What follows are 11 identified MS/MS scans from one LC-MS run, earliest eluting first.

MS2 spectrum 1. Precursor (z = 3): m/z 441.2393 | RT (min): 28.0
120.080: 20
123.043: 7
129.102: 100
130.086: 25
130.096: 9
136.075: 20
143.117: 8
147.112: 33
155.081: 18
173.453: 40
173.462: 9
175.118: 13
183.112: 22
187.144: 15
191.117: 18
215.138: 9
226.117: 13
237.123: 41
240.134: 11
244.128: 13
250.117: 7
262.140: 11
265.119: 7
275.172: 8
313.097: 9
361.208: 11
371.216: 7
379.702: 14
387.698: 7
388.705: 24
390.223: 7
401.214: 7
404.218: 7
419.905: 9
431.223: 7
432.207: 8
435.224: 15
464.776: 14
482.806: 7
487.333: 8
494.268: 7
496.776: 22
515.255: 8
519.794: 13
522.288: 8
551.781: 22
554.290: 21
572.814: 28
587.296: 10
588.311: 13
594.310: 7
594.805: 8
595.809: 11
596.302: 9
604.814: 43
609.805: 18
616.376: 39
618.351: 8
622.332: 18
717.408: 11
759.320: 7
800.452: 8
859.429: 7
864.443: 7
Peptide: LTDKM[+15.9949]VEKVDK (prob. 0.99)
Peak assignments: {"y1-H2O": 129.102, "y1-NH3": 130.086, "y1": 147.112, "a2": 187.144, "b2": 215.138, "y2-H2O": 244.128, "y2": 262.140, "y3": 361.208, "parent-CH4SO+++": 419.905, "y8-CH4SO++": 464.776, "y8++": 496.776, "y9-CH4SO++": 522.288, "y9++": 554.290, "y10-CH4SO++": 572.814, "b5-H2O": 587.296, "b10++": 588.311, "y10-H2O++": 595.809, "y10-NH3++": 596.302, "y10++": 604.814, "y5": 618.351, "y6": 717.408, "y7-CH4SO": 800.452, "y7": 864.443}

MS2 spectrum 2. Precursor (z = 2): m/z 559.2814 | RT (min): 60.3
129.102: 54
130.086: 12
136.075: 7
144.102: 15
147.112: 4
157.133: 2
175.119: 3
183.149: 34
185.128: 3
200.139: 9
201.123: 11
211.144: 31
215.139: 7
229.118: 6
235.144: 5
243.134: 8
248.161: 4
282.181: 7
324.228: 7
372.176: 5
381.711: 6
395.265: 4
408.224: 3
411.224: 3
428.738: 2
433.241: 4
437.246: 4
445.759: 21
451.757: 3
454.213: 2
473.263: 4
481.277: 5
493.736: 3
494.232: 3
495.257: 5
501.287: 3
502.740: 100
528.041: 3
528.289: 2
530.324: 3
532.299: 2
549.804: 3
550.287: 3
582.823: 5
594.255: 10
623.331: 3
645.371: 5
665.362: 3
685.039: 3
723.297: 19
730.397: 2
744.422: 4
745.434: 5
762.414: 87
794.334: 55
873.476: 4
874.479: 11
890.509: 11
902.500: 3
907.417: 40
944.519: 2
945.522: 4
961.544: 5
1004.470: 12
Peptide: LPLAEC[+58.0055]GQTK (prob. 0.90)
Peak assignments: {"y1-H2O": 129.102, "y1-NH3": 130.086, "y1": 147.112, "int LA-CO": 157.133, "a2": 183.149, "int LA": 185.128, "b2": 211.144, "y2": 248.161, "int PLA": 282.181, "b3": 324.228, "b4": 395.265, "int PLAE": 411.224, "y4": 433.241, "y8++": 454.213, "y9-H2O++": 493.736, "y9++": 502.740, "y5": 594.255, "y6": 723.297, "y7": 794.334, "y8": 907.417, "y9": 1004.470}

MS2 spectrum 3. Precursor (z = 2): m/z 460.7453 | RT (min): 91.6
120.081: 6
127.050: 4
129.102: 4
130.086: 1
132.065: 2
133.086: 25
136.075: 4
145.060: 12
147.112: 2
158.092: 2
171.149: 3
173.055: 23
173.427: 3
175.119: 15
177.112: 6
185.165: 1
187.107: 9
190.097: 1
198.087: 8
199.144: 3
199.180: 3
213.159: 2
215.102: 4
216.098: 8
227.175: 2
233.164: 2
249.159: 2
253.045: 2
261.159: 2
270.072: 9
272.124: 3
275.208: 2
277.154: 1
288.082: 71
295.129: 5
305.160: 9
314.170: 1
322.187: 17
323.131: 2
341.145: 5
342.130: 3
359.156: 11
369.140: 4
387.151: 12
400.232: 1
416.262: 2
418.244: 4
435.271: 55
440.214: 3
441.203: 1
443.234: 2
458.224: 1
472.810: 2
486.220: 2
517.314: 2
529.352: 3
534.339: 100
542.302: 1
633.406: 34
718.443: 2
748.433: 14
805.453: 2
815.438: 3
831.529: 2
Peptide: DGDVVLFR (prob. 0.99)
Peak assignments: {"imm(F)": 120.081, "a2": 145.060, "y1-NH3": 158.092, "int VV-CO": 171.149, "b2": 173.055, "y1": 175.119, "int VL-CO": 185.165, "int DV-CO": 187.107, "int VV": 199.144, "int VL": 213.159, "int DV": 215.102, "int LF-CO": 233.164, "int LF": 261.159, "b3-H2O": 270.072, "int GDV": 272.124, "b3": 288.082, "y2-NH3": 305.160, "int DVV": 314.170, "y2": 322.187, "a4": 359.156, "b4-H2O": 369.140, "b4": 387.151, "y3-NH3": 418.244, "y3": 435.271, "a5": 458.224, "b5": 486.220, "y4-NH3": 517.314, "y4": 534.339, "y5": 633.406, "y6": 748.433, "y7": 805.453}

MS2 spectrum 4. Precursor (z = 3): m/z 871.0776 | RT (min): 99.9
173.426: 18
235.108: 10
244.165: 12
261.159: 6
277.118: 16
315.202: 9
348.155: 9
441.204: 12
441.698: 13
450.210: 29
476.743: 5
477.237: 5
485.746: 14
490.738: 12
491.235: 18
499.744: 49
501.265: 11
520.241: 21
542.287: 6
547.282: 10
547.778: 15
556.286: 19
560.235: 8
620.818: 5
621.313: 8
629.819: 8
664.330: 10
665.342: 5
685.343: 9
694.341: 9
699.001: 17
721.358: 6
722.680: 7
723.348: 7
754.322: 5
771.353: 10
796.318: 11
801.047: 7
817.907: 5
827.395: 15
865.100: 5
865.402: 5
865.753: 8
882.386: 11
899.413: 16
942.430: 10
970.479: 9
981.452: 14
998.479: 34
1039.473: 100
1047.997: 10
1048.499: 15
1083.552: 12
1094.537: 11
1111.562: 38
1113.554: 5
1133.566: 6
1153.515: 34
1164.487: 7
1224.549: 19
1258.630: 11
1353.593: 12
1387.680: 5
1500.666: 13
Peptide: QWDRGQQVIFEANPDYYGEAPK (prob. 0.99)
Peak assignments: {"y2": 244.165, "int IF": 261.159, "int FE": 277.118, "y3": 315.202, "int FEA": 348.155, "b7-H2O++": 441.204, "b7-NH3++": 441.698, "b7++": 450.210, "b8-H2O++": 490.738, "b8-NH3++": 491.235, "b8++": 499.744, "y5": 501.265, "y9++": 520.241, "b9-H2O++": 547.282, "b9-NH3++": 547.778, "b9++": 556.286, "b10-H2O++": 620.818, "b10-NH3++": 621.313, "b10++": 629.819, "y6": 664.330, "b11++": 694.341, "b6-NH3": 754.322, "b6": 771.353, "y7": 827.395, "parent-NH3+++": 865.402, "b7-NH3": 882.386, "b7": 899.413, "a8": 970.479, "b8-NH3": 981.452, "b8": 998.479, "y9": 1039.473, "b9-NH3": 1094.537, "b9": 1111.562, "y10": 1153.515, "y11": 1224.549, "b10": 1258.630, "y12": 1353.593, "b11": 1387.680, "y13": 1500.666}

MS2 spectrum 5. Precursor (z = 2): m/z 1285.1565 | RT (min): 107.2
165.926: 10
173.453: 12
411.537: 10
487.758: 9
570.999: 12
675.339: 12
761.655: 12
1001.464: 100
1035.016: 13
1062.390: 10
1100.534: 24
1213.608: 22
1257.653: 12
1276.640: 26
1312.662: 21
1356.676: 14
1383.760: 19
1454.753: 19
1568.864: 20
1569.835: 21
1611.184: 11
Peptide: VSSLDELQDKAAVLVPNDVSNEAR (prob. 0.90)
Peak assignments: {"y6": 675.339, "y9": 1001.464, "y10": 1100.534, "y11": 1213.608, "b12": 1257.653, "parent-NH3++": 1276.640, "y12": 1312.662, "b13": 1356.676, "y14": 1454.753, "b15": 1568.864}

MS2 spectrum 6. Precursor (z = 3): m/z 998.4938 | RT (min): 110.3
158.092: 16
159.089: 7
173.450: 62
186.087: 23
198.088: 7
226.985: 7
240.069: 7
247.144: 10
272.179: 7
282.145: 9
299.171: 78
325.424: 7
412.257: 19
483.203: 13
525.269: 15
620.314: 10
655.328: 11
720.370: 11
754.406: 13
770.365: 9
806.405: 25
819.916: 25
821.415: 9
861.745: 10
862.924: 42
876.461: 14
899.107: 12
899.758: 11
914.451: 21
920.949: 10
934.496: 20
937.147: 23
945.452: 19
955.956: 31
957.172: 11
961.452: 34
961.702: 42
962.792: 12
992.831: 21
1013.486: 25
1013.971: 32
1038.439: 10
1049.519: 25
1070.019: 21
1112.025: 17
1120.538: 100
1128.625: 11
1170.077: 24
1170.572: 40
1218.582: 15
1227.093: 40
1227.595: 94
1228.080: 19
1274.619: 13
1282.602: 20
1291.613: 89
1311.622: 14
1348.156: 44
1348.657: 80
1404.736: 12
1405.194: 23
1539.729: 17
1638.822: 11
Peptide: NALLENVTLDADGKIDFDDKSVTENTR (prob. 0.99)
Peak assignments: {"a2": 158.092, "b2": 186.087, "b3-NH3": 282.145, "b3": 299.171, "b4": 412.257, "y9++": 525.269, "b7": 754.406, "y13++": 770.365, "y7": 806.405, "y15++": 862.924, "y24+++": 899.107, "y8": 934.496, "y17++": 955.956, "parent-NH3+++": 992.831, "y18++": 1013.486, "y9": 1049.519, "y19++": 1070.019, "y20-NH3++": 1112.025, "y20++": 1120.538, "y21++": 1170.077, "y21++ isotope": 1170.572, "y22-NH3++": 1218.582, "y22++": 1227.093, "y22++ isotope": 1227.595, "y23-H2O++": 1282.602, "y23++": 1291.613, "y11": 1311.622, "y24++": 1348.156, "y24++ isotope": 1348.657, "y13": 1539.729}

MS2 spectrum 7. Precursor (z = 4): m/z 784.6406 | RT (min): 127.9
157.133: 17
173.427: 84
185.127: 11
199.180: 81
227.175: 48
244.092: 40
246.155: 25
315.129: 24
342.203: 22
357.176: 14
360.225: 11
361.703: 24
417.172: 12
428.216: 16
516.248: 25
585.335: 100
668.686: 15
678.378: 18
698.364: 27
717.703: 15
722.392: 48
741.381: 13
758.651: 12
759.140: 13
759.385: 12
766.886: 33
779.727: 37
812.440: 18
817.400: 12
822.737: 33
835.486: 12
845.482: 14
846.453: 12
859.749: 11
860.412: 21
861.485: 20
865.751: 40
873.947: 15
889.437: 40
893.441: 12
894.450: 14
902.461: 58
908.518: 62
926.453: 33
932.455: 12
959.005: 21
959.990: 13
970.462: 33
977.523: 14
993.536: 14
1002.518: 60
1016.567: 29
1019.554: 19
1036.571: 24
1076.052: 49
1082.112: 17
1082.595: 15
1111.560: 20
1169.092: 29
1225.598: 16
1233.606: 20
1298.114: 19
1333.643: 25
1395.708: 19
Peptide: ILDQAEEDAFSLGTLHGIC[+58.0055]ASAIHPIEAR (prob. 0.90)
Peak assignments: {"int AI-CO": 157.133, "int AI": 185.127, "a2": 199.180, "b2": 227.175, "int DQ": 244.092, "y2": 246.155, "int DQA": 315.129, "b3": 342.203, "int LDQ": 357.176, "y6++": 361.703, "int LDQA": 428.216, "y5": 585.335, "y19+++": 668.686, "y13++": 698.364, "y20+++": 717.703, "y6": 722.392, "y21+++": 741.381, "y14++": 766.886, "y22+++": 779.727, "y23+++": 822.737, "y7": 835.486, "y24+++": 865.751, "y16++": 873.947, "y25+++": 889.437, "y17-H2O++": 893.441, "y17++": 902.461, "y18++": 959.005, "y27+++": 970.462, "y9": 993.536, "y19++": 1002.518, "y20++": 1076.052, "y21++": 1111.560, "y22++": 1169.092, "y11": 1225.598, "y23++": 1233.606, "y24++": 1298.114, "y25++": 1333.643, "y13": 1395.708}

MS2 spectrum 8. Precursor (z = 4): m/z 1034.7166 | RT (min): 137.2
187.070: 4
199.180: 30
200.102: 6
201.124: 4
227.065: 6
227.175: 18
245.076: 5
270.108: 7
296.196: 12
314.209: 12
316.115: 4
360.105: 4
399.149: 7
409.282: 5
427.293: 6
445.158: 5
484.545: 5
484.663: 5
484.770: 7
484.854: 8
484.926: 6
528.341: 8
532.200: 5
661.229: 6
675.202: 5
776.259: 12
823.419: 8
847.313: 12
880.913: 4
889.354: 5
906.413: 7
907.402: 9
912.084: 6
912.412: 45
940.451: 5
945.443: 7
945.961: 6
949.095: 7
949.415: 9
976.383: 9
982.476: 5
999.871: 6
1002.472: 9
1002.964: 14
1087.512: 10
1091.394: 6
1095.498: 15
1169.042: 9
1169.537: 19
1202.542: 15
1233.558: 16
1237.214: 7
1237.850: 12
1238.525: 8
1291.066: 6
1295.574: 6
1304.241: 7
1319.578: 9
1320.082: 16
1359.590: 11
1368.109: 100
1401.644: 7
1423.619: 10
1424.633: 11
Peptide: LISITDDEAEDAQPGDEFWDEDQDRWFFFQASGKK (prob. 0.90)
Peak assignments: {"int DA": 187.070, "a2": 199.180, "int AQ": 200.102, "int IS": 201.124, "int DE-H2O": 227.065, "b2": 227.175, "int DE": 245.076, "int PGD": 270.108, "b3-H2O": 296.196, "b3": 314.209, "int DEA": 316.115, "int DDE": 360.105, "int PGDE": 399.149, "b4-H2O": 409.282, "b4": 427.293, "int DEAE": 445.158, "b5": 528.341, "y22+++": 912.412, "b9-H2O": 940.451, "y16++": 1002.472, "b10": 1087.512, "y17++": 1095.498, "y18++": 1169.042, "y18++ isotope": 1169.537, "b11": 1202.542, "y19++": 1233.558, "y31+++": 1237.214, "y20++": 1291.066, "y21++": 1319.578, "y21++ isotope": 1320.082, "y22-NH3++": 1359.590, "y22++": 1368.109, "b13": 1401.644, "y23-NH3++": 1423.619}

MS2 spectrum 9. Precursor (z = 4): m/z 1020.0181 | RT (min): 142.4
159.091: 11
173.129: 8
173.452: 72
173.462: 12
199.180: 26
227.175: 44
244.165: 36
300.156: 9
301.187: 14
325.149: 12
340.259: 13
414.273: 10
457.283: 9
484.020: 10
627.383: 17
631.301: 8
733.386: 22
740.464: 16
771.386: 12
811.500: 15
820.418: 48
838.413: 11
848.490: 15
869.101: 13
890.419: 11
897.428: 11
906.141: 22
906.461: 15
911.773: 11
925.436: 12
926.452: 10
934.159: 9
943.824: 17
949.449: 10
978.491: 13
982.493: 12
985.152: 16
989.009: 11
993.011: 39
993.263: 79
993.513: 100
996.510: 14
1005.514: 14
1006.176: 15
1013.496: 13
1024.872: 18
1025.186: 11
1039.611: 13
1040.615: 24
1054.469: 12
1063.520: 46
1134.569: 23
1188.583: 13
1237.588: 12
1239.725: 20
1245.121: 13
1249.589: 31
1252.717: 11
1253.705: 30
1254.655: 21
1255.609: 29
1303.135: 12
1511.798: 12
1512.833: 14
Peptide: LLLPVDHVEGKEFSNETEHKVVDVIDAGWSGFDIGPK (prob. 0.90)
Peak assignments: {"imm(W)": 159.091, "a2": 199.180, "b2": 227.175, "y2": 244.165, "int IDA": 300.156, "y3": 301.187, "b3": 340.259, "y4": 414.273, "y7": 733.386, "y8": 820.418, "y16++": 838.413, "b27+++": 1005.514, "y10": 1063.520, "y12": 1249.589}

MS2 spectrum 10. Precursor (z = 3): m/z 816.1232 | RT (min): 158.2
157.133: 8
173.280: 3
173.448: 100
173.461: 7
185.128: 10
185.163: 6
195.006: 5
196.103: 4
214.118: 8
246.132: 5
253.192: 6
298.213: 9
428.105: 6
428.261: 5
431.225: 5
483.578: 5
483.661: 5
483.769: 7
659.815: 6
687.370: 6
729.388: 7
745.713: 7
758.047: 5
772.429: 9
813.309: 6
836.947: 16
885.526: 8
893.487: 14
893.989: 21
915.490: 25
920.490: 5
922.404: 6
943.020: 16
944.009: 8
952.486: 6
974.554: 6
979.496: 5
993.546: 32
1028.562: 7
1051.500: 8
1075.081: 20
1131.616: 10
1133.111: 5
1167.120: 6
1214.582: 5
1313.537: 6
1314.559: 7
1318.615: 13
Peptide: LALYTVLEAVAAEQKDTAALLSR (prob. 0.90)
Peak assignments: {"a2": 157.133, "b2": 185.128, "b3": 298.213, "y13++": 687.370, "y15++": 772.429, "y16++": 836.947, "y17++": 893.487, "y17++ isotope": 893.989, "y18++": 943.020, "b9": 974.554, "y19++": 993.546, "y20++": 1075.081, "y21++": 1131.616, "y22++": 1167.120}

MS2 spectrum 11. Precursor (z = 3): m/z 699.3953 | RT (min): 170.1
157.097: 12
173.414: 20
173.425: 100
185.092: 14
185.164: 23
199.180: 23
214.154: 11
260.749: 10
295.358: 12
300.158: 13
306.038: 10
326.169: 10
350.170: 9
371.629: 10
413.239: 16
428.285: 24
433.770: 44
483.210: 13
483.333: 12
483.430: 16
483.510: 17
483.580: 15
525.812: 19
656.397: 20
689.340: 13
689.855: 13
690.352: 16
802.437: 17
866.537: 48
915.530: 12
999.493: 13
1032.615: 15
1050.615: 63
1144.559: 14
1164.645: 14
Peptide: LLDAIIEFMPSPLDIPAIK (prob. 0.90)
Peak assignments: {"int PS-CO": 157.097, "int PS": 185.092, "a2": 199.180, "int PLD": 326.169, "b4": 413.239, "y4": 428.285, "y8++": 433.770, "y10++": 525.812, "y6": 656.397, "y8": 866.537, "y10-H2O": 1032.615, "y10": 1050.615, "y11-NH3": 1164.645}

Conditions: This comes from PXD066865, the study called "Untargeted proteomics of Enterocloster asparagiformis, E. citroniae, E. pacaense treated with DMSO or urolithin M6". Sample conditions: material: cell lysate; treatment: vehicle (DMSO); time: 4 h. Proteins were cut into peptides with trypsin. MS/MS acquired on Orbitrap Fusion.